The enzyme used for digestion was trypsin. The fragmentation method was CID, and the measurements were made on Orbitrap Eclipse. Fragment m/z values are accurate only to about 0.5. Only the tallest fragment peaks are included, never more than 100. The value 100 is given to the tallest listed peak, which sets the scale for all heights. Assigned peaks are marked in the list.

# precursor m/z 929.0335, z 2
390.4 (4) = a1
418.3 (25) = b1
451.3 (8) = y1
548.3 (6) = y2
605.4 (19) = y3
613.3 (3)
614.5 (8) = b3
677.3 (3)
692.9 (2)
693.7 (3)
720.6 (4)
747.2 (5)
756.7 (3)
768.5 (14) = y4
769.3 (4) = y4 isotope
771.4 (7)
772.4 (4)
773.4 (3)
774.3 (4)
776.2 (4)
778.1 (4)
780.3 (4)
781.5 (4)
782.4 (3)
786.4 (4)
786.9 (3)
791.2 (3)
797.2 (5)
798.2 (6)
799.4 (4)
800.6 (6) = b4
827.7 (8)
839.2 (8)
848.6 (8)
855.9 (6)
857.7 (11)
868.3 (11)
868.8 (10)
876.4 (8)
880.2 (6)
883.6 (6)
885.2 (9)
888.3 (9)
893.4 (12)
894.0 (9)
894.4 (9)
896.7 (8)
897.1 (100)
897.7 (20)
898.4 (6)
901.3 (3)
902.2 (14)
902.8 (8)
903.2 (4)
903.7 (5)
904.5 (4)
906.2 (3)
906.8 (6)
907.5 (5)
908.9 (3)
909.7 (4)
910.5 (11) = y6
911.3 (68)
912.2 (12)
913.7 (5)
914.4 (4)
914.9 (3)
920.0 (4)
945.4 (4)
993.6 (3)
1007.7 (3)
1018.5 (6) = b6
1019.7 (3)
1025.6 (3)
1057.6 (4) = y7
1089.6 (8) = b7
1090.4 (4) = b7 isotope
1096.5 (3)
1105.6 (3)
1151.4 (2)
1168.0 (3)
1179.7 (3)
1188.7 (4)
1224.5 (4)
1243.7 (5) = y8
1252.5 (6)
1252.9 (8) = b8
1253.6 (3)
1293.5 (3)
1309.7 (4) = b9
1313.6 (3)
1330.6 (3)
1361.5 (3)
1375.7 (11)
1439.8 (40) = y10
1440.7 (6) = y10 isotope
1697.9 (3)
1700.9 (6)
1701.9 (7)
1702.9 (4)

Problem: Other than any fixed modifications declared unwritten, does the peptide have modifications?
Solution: Yes, the peptide carries a TMTpro tag on the N-terminus, oxidation on M5 and a TMTpro tag on K11.

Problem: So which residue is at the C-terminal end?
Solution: Lysine [K].

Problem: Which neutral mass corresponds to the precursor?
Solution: Mass (neutral) 1856.052 Da, computed as (m/z − 1.00728) × 2.

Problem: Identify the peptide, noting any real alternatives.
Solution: [TMTpro]-LPVWM[Oxidation]AAYGPK[TMTpro] 0.99